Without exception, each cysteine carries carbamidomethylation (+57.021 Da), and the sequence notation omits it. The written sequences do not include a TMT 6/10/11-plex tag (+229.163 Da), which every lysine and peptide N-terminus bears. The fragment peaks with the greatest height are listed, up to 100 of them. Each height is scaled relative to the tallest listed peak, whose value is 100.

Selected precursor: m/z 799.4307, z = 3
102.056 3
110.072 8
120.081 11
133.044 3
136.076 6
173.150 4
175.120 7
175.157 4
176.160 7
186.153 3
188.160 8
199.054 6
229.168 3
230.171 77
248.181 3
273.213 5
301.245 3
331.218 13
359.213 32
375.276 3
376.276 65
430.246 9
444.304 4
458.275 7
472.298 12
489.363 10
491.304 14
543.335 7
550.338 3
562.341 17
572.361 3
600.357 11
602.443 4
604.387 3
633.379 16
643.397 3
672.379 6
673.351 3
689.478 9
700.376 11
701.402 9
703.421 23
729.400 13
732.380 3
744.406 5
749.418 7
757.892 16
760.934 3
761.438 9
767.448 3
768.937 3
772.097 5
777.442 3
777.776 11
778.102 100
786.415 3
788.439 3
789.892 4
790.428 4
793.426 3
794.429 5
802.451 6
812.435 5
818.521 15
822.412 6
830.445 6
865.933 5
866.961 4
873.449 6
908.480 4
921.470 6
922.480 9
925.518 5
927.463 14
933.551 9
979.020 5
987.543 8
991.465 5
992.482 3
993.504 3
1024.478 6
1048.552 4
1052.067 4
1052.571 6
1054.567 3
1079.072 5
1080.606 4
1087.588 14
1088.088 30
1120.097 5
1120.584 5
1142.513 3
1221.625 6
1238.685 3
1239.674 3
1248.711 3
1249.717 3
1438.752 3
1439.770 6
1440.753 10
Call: ELQEM(ox)DKDDESLIK
Match confidence: high, 99%
PTMs: oxidation on M5
Molecular formula: C94[13C]12H177N20[15N]3O36S
Intensity explained: 50%
Backbone bonds with an ion: 12 of 13
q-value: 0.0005
Protein: Rho GDP-dissociation inhibitor 2 (ARHGDIB, P52566)
Residues: 34-47
Species: Homo sapiens
Neutral mass: 2395.270 Da
Residues the ladder does not order: K7-D8
Fragment assignments: 102.06 = E immonium, 230.17 = whole tag, 331.22 = a1, 359.21 = b1, 376.28 = y1, 444.30 = a2, 458.28 = y6-H2O^2, 472.30 = b2, 489.36 = y2, 572.36 = a3, 600.36 = b3, 602.44 = y3, 689.48 = y4, 701.40 = a4, 703.42 = y8^2, 729.40 = b4, 732.38 = b8^2, 760.93 = y9^2, 778.10 = prec-CH4SO^3, 789.89 = b9^2, 793.43 = prec-H2O^3, 812.44 = b5-CH4SO, 818.52 = y5, 927.46 = b6-CH4SO, 933.55 = y6, 991.47 = b6
Looks chimeric with: EAIEGTYIDK (2+), giving 491.30 = y2, 543.34 = b3, 604.39 = y3, 672.38 = b4, 767.45 = y4, 830.45 = b6, 925.52 = y6, 1054.57 = y7, 1221.63 = b9, 1238.69 = y9

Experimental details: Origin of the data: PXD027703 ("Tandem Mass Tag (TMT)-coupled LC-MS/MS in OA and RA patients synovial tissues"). This one is from Homo sapiens. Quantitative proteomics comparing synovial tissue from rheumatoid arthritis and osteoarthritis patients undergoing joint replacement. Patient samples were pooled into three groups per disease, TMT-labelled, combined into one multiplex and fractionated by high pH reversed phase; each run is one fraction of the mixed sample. Sample conditions: run type: fraction series; material: synovial tissue; mixed groups: rheumatoid arthritis pools and osteoarthritis pools; extract: high pH reversed-phase peptide fraction. Proteins were proteolysed with trypsin. Acquisition: HCD on Q Exactive.